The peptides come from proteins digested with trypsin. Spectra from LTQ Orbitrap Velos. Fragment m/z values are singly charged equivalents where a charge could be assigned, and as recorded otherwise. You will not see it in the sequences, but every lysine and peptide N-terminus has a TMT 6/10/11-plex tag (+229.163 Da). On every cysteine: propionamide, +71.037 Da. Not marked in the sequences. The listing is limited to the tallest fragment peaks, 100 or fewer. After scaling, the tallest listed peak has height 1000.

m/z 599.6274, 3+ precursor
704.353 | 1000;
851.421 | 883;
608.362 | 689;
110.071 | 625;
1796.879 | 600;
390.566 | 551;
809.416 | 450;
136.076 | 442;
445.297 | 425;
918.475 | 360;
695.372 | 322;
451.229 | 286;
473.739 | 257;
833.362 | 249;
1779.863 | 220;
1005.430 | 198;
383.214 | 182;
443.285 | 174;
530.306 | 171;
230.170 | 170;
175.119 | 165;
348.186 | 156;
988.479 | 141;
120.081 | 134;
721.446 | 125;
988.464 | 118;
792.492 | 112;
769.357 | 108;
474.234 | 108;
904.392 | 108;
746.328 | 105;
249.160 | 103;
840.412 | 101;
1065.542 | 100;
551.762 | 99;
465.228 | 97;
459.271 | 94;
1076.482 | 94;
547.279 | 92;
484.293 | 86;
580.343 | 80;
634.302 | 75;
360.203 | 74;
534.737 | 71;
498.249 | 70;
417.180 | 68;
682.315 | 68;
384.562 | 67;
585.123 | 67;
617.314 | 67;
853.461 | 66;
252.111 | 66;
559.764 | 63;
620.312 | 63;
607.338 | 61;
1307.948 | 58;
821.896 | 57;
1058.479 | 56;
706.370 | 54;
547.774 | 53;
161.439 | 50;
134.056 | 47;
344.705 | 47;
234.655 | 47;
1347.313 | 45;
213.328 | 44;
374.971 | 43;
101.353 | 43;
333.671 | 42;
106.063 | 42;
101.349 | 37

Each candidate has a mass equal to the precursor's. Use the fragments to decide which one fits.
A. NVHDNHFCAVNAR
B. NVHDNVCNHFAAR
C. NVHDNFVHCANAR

The peptide is NVHDNHFCAVNAR (A). Count the b and y ions that match: 16 for A, 8 for B and 9 for C.

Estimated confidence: high, 90%
Fragment ions:
ion	m/z
y1	175.119
y3	360.203
y4	459.271
y5	530.306
y6	704.353
y7	851.421
y8	988.479
y9^2	551.762
b2	443.285
b3	580.343
b4	695.372
b4^2	348.186
b5	809.416
b6^2	473.739
b7^2	547.279
b8^2	634.302
b6-NH3^2	465.228
precursor	1796.879
internal NH	252.111
Imm-H	110.071
Imm-F	120.081
cleaved tag	230.170